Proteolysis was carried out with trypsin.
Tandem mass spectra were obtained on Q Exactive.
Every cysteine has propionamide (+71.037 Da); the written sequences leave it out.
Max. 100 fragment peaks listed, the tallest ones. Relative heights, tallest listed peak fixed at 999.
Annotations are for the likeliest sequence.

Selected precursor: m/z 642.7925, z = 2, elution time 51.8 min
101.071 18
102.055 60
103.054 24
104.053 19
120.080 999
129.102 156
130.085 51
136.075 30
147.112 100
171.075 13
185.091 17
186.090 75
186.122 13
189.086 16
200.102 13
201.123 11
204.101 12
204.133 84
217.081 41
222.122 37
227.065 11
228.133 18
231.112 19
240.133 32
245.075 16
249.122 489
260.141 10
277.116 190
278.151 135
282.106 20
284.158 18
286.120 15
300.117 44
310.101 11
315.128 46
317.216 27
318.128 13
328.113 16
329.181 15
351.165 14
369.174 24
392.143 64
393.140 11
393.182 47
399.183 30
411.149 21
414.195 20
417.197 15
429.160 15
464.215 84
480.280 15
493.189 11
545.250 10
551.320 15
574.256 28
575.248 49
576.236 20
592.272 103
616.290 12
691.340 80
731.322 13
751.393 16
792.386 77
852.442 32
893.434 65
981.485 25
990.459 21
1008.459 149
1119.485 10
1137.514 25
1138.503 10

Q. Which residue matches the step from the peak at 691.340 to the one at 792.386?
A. The gap equals 101.046 and corresponds to threonine (T), which has a residue mass of 101.048.

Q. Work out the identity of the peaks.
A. 101.071 Imm-Q, 102.055 Imm-E, 104.053 Imm-M, 120.080 Imm-F, 129.102 y1-H2O, 130.085 y1-NH3, 147.112 y1, 189.086 DT-CO internal, 200.102 QA internal, 201.123 TV internal, 217.081 DT internal, 227.065 ED-H2O internal, 228.133 VQ internal, 245.075 ED internal, 249.122 a2, 260.141 y2-H2O, 277.116 b2, 278.151 y2, 300.117 DTT-H2O internal, 315.128 QAD internal, 318.128 DTT internal, 329.181 TVQ internal, 392.143 b3, 393.182 y3, 414.195 VQAD internal, 417.197 DTTV internal, 464.215 y4, 493.189 b4, 574.256 y5-H2O, 575.248 y5-NH3, 592.272 y5, 691.340 y6, 792.386 y7, 893.434 y8, 990.459 y9-H2O, 1008.459 y9, 1119.485 y10-H2O

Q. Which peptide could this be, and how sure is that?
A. FEDTTVQADMK [99%]

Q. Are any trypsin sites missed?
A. No missed cleavages.

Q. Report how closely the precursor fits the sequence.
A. The calculated m/z comes out at 642.7925, for an error of +0.1 ppm.